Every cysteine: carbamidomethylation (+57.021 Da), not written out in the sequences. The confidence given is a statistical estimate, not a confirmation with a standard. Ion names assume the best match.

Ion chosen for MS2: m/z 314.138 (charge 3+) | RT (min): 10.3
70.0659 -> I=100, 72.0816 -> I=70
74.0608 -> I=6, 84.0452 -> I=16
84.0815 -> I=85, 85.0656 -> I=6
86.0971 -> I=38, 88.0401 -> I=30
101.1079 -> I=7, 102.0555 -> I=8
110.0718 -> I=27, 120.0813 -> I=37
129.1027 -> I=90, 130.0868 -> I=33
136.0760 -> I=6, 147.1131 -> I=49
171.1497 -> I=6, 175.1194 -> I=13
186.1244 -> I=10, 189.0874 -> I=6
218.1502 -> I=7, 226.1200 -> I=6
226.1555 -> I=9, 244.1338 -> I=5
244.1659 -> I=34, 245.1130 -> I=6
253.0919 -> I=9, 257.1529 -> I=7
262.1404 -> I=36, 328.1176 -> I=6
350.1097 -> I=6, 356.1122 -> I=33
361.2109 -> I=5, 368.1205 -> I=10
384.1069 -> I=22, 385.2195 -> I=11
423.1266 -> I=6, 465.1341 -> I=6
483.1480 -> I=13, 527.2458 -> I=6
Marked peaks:
ion	m/z
P immonium	70.0659
V immonium	72.0816
y1^2+	74.0608
K-17 immonium	84.0815
a1	88.0401
K immonium	101.1079
H immonium	110.0718
y1-18	129.1027
y1-17	130.0868
y1	147.1131
y2-17	245.1130
DH internal	253.0919
y2	262.1404
b3-18	350.1097
y3	361.2109
b3	368.1205
b4-18	465.1341
b4	483.1480
Call: DDHDPVDK
Confidence in the match: confident, 98%
Not ruled out: none close
PTMs: none | Formula: C38H57N11O17 | Matched intensity: 66% | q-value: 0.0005 | Neutral mass: 939.392 Da | Cleavage: one end was not made by the enzyme | Order not fixed by the main ion series: D1-H3

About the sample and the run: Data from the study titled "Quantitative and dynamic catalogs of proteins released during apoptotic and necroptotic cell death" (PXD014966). The sample is from Homo sapiens. Conditions of this sample: treatment: vehicle (DMSO); time: 7 h; method: label-free. Cleavage enzyme: trypsin. MS/MS fragmentation: HCD.